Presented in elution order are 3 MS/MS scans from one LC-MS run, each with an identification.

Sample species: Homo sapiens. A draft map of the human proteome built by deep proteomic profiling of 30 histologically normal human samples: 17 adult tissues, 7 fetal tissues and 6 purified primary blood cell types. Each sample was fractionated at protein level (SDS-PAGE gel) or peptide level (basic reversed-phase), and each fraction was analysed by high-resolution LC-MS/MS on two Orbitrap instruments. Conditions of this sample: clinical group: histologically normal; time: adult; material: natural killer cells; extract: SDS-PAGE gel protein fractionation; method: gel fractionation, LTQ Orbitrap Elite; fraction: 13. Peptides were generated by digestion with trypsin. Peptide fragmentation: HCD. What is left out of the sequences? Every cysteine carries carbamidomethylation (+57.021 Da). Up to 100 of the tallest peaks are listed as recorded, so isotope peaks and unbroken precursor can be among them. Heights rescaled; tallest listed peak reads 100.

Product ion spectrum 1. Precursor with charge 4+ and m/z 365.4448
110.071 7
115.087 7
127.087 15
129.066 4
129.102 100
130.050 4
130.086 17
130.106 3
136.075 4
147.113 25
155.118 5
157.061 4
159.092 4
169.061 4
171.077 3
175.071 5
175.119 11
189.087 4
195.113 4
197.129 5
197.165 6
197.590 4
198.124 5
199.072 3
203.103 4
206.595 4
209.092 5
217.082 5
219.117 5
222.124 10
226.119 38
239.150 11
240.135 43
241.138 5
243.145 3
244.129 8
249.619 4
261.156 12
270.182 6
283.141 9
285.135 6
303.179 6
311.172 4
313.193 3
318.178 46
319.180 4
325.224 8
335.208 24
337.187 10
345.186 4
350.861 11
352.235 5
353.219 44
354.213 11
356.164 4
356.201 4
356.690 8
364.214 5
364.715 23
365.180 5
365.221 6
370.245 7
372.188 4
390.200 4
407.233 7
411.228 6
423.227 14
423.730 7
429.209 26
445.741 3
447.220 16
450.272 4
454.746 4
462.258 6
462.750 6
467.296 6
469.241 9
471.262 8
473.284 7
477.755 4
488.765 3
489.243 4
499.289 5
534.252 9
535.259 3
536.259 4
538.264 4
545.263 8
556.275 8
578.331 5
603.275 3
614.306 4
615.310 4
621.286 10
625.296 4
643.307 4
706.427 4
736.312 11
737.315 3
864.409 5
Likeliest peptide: QKLPQKN[Deamidated]SSEGNK
Estimated probability: 0.99
Peak annotations: y1 at 147.113, y2 at 261.156, y3 at 318.178, y4 at 447.220, y5 at 534.252, y6 at 621.286, y7 at 736.312, y8 at 864.409, y10^2+ at 545.263, b3 at 370.245, b4 at 467.296, y1-18 at 129.102, y1-17 at 130.086, y2-18 at 243.145, y2-17 at 244.129, y4-18 at 429.209, y6-18 at 603.275, y10-18^2+ at 536.259, b2-18 at 239.150, b2-17 at 240.135, b3-18 at 352.235, b3-17 at 353.219, b4-17 at 450.272, b5-17 at 578.331, b6-17 at 706.427, b7-17^2+ at 411.228, b8-17^2+ at 454.746, PQK internal at 354.213, QKN[Deamidated] internal at 372.188, PQKN[Deamidated] internal at 469.241, PQKN[Deamidated]S internal at 556.275, PQKN[Deamidated]SS internal at 643.307, y1-18 13C at 130.106, b2-17 13C at 241.138, y3 13C at 319.180, y5 13C at 535.259, y7 13C at 737.315

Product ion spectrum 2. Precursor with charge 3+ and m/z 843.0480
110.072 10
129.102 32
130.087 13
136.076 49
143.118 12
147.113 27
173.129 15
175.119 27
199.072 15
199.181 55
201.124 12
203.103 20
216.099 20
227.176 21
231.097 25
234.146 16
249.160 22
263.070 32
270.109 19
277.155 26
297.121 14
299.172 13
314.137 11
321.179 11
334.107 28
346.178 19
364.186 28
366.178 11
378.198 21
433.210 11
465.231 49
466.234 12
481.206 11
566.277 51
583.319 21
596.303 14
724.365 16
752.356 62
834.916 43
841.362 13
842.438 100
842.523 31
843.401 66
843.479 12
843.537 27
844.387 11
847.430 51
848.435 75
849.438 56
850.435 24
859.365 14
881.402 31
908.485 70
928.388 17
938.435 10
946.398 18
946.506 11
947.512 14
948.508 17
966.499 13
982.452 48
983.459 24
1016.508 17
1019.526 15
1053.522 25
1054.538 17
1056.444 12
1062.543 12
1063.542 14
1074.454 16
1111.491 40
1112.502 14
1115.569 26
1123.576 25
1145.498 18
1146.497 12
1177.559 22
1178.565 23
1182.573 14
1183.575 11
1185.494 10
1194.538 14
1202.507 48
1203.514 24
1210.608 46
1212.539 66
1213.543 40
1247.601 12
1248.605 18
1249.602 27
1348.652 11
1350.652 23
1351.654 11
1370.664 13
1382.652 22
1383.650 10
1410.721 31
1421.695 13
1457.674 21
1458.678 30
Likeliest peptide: VEHN[Deamidated]QSYSQAGITETEWTSGSSK
Estimated probability: 0.95
Peak annotations: y1 at 147.113, y2 at 234.146, y3 at 321.179, y4 at 378.198, y5 at 465.231, y6 at 566.277, y7 at 752.356, y8 at 881.402, y9 at 982.452, y10 at 1111.491, y11 at 1212.539, y13 at 1382.652, b3 at 366.178, b4 at 481.206, b7 at 859.365, b8 at 946.398, b9 at 1074.454, b10 at 1145.498, b11 at 1202.507, y1-18 at 129.102, y1-17 at 130.087, y11-18 at 1194.538, b7-18 at 841.362, b8-18 at 928.388, b9-18 at 1056.444, b11-17 at 1185.494, a2 at 201.124, imm H at 110.072, imm Y at 136.076, y5 13C at 466.234, y9 13C at 983.459, y10 13C at 1112.502, b10 13C at 1146.497, b11 13C at 1203.514, y11 13C at 1213.543, y13 13C at 1383.650

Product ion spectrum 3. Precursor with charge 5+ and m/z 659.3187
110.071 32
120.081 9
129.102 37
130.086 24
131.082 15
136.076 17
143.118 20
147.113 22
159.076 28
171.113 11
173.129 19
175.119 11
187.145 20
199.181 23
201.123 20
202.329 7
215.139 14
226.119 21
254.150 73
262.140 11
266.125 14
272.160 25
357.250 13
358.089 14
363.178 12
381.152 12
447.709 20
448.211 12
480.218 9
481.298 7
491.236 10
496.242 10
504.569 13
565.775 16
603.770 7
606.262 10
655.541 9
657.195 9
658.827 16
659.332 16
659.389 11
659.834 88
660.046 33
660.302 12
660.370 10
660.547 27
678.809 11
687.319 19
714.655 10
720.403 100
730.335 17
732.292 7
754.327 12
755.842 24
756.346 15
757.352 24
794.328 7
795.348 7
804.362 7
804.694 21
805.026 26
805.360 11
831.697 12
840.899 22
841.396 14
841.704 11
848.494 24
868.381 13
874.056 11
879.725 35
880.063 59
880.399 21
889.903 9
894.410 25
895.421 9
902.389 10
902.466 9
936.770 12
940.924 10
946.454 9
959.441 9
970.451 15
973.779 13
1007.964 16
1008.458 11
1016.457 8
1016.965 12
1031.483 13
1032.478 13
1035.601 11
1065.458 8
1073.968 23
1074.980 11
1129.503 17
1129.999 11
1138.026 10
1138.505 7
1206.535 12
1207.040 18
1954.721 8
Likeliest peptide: ASLLTGLPQHQN[Deamidated]GMYGLHQDVHHFNSFDK
Estimated probability: 0.95
Peak annotations: y1 at 147.113, y2 at 262.140, y4 at 496.242, y6 at 757.352, y7 at 894.410, y7^2+ at 447.709, y8 at 1031.483, y9^2+ at 565.775, y11^2+ at 687.319, y12^2+ at 755.842, y14^2+ at 840.899, y17^2+ at 1016.457, y18^2+ at 1073.968, y19^2+ at 1138.026, y20^2+ at 1206.535, y20^3+ at 804.694, y22^3+ at 879.725, b2 at 159.076, b3 at 272.160, y1-18 at 129.102, y1-17 at 130.086, y11-17^2+ at 678.809, y17-17^2+ at 1007.964, y18-17^2+ at 1065.458, y19-17^2+ at 1129.503, b3-18 at 254.150, a2 at 131.082, GL-28 internal at 143.118, GL internal at 171.113, SL-28 internal at 173.129, LT-28 internal at 187.145, SL internal at 201.123, LT internal at 215.139, PQ internal at 226.119, QH internal at 266.125, PQH internal at 363.178, HQN[Deamidated] internal at 381.152, HQDV internal at 480.218, PQHQ internal at 491.236, PQHQN[Deamidated] internal at 606.262, imm H at 110.071, imm F at 120.081, imm Y at 136.076, y7^2+ 13C at 448.211, y12^2+ 13C at 756.346, y20^3+ 13C at 805.026, y20^3+ 13C2 at 805.360, y14^2+ 13C at 841.396, y22^3+ 13C at 880.063, y22^3+ 13C2 at 880.399, y7 13C at 895.421, y17-17^2+ 13C at 1008.458, y17^2+ 13C at 1016.965, y8 13C at 1032.478, y19-17^2+ 13C at 1129.999, y20^2+ 13C at 1207.040